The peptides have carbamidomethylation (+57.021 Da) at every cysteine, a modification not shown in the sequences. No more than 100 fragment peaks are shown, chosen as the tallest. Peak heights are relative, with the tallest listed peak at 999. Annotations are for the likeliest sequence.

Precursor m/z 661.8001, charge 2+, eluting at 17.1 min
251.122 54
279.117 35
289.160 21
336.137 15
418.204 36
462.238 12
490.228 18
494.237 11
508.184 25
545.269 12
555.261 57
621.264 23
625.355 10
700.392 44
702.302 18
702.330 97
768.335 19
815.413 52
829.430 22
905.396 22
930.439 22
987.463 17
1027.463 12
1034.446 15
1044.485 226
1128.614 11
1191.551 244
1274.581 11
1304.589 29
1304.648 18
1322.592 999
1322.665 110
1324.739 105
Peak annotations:
289.160: y3
418.204: y4
555.261: y5
702.330: y6
815.413: y7
930.439: y8
987.463: y9
494.237: y9^2+
1044.485: y10
1191.551: y11
279.117: b2
336.137: b3
508.184: b5
621.264: b6
768.335: b7
905.396: b8
1034.446: b9
1027.463: y10-NH3
251.122: a2
1322.592: parent
Ranking:
- MFGGDLFHEGGR | near certain
Precursor mass error: -1.3 ppm | Share of listed intensity explained: 83% | Backbone bonds with an ion: 9 of 11 | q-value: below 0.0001 | Source protein: Alpha-N-acetylglucosaminidase (Amuc_1220, B2URG0) | Species: Akkermansia muciniphila | Neutral mass: 1321.586 Da

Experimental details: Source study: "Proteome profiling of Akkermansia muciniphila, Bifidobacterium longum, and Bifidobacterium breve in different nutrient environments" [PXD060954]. The sample material stems from Akkermansia muciniphila ATCC BAA-835. Recorded for this sample: strain: ATCC BAA-835; treatment: monoculture; medium: BHI base medium; material: cell pellet; time: 24 h. The digest was prepared with trypsin. Spectra from timsTOF Pro.